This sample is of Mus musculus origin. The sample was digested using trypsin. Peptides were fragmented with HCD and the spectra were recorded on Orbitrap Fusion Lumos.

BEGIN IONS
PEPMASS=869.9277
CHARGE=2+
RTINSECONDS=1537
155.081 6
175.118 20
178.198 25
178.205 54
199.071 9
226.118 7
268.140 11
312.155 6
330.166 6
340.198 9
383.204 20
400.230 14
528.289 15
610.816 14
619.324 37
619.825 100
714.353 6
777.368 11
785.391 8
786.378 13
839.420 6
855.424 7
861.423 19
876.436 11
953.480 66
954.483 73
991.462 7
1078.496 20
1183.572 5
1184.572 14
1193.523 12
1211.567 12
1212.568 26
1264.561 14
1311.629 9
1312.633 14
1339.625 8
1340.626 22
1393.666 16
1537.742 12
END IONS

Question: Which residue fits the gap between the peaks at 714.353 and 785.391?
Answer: Observed difference: 71.038. Matching residue: alanine (A). Residue mass: 71.037.

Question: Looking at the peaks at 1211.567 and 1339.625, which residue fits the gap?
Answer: The difference is 128.058, which corresponds to glutamine (Q), residue mass 128.059.

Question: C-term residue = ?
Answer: Arginine (R)

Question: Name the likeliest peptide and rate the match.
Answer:
- (+42.01)-SSLGDQRPAAGEQPGAR, probability 0.99

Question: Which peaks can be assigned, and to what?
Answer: PG internal at 155.081; y1 at 175.118; b2-H2O at 199.071; QP internal at 226.118; b3-H2O at 312.155; b3 at 330.166; y4-NH3 at 383.204; y4 at 400.230; y5 at 528.289; y12-NH3++ at 610.816; y12++ at 619.324; y7 at 714.353; y8 at 785.391; b7 at 786.378; y10 at 953.480; y10 isotope at 954.483; a12 at 1183.572; b12 at 1211.567; a13 at 1311.629; a13 isotope at 1312.633; b13 at 1339.625

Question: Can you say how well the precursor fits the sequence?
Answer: Error in ppm: +0.8 (calculated m/z 869.9270).